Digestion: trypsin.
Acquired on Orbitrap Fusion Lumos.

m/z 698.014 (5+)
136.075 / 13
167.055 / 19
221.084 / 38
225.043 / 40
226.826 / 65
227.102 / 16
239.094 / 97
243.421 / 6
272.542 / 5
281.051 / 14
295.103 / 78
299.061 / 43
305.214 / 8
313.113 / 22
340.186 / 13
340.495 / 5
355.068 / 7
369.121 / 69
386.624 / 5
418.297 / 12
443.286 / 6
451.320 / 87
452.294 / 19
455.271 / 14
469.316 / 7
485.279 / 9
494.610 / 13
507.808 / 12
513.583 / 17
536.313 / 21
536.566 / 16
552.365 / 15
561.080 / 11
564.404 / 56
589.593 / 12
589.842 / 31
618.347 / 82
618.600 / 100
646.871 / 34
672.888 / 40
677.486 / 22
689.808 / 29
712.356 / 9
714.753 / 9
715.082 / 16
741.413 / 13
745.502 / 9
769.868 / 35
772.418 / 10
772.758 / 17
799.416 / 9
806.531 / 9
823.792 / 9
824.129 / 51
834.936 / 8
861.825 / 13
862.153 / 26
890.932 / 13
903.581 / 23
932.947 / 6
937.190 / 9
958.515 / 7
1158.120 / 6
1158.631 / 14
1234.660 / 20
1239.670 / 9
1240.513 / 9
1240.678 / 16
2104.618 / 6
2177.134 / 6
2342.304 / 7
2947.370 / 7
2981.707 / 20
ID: (tmtpro)-LSK(tmtpro)EYDHIK(tmtpro)DVNDLPELLK(tmtpro)
Reliability: firm, 99%
Other candidates: none
Monoisotopic mass: 3485.0287 Da | Intensity explained: 29% | Bond coverage: 12 of 18 | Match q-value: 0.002 | Order not shown by the fragments: E4-D6, I8-D10, V11-D13
Identified fragments: 136.08: immonium Y, 305.21: whole tag, 340.19: int LPE, 418.30: b(1), 443.29: y(5)-H2O++, 451.32: y(1), 452.29: y(5)++, 469.32: b(3)++, 494.61: b(7)+++, 564.40: y(2), 672.89: b(6)++, 677.49: y(3), 714.75: b(10)+++, 715.08: b(10)+++ iso1, 741.41: b(7)++, 806.53: y(4), 824.13: b(13)+++, 861.83: b(14)+++, 862.15: b(14)+++ iso1, 903.58: y(5), 937.19: b(16)+++, 2981.71: y(17)